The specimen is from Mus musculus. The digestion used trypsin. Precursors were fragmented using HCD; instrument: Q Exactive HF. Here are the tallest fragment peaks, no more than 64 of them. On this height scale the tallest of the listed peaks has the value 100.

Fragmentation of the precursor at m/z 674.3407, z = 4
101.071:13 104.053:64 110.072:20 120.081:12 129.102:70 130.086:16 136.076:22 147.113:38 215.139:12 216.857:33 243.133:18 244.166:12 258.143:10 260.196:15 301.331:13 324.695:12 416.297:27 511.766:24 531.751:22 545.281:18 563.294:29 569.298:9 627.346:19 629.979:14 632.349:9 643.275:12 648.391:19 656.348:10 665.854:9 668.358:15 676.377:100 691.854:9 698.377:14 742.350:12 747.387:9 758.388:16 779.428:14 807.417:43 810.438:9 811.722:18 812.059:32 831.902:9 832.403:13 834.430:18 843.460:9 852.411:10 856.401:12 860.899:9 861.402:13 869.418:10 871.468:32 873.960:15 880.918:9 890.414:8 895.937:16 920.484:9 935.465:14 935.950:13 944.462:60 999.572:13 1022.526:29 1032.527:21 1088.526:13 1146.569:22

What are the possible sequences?
FRASTIMPSSSFHVNPTSSEDLRK (prob. 99%)

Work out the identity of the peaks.
ion	m/z
imm M	104.053
imm H	110.072
imm F	120.081
y1-H2O	129.102
y1-NH3	130.086
y1	147.113
internal TI	215.139
y3	416.297
b5-H2O	545.281
b5	563.294
y17³⁺	629.979
b6	676.377
y12²⁺	691.854
a7	779.428
b7	807.417
b15²⁺	831.902
b15²⁺ isotope	832.403
y7	834.430
y15²⁺	852.411
y16²⁺	895.937
y17-NH3²⁺	935.950
y17²⁺	944.462
y9	1032.527
y10	1146.569
Likely co-fragmented peptide: REIIDMIKPDHVEGIQK (3+, m/z 674.37): b5 627.346, b6 758.388, b7 871.468, y9 1022.526